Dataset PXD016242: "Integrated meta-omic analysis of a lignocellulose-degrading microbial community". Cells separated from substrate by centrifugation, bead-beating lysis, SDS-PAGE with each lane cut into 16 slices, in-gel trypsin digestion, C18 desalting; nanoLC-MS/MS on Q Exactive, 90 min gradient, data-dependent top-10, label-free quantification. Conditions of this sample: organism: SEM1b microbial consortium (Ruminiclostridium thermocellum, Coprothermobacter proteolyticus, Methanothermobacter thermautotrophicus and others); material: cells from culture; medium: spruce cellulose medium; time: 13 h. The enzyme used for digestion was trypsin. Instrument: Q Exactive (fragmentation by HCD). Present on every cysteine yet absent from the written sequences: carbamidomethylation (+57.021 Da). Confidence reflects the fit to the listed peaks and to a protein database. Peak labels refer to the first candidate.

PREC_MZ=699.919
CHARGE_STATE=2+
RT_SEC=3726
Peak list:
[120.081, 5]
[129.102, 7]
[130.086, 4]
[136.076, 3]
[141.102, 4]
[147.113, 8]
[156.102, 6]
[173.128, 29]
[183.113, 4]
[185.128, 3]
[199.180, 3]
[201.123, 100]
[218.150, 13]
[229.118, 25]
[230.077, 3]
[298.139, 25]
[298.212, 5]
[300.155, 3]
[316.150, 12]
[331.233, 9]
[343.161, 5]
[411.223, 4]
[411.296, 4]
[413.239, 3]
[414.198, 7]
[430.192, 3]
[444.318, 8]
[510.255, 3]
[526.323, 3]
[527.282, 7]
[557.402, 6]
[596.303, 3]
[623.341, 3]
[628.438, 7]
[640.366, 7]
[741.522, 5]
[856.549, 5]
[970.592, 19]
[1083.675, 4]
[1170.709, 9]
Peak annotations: y1 = 147.113, y2 = 218.150, y3 = 331.233, y4 = 444.318, y5 = 557.402, y6 = 628.438, y7 = 741.522, y8 = 856.549, y9 = 970.592, y10 = 1083.675, y11 = 1170.709, b2 = 229.118, b3 = 316.150, y1-H2O = 129.102, y1-NH3 = 130.086, b3-H2O = 298.139, b4-H2O = 411.223, a2 = 201.123, LA internal = 185.128, ND internal = 230.077, LAL internal = 298.212, DLA internal = 300.155, IND internal = 343.161, LALL internal = 411.296, DLAL internal = 413.239, NDLA internal = 414.198, SIND internal = 430.192
Putative IDs:
1. DISINDLALLIAK [probable]
Modified residues: none | Chemical formula: C63H111N15O20 | Share of listed intensity explained: 79% | Backbone bonds with an ion: 11 of 12 | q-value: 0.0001 | Measured neutral mass: 1397.823 Da | Order taken from the database: D1-I2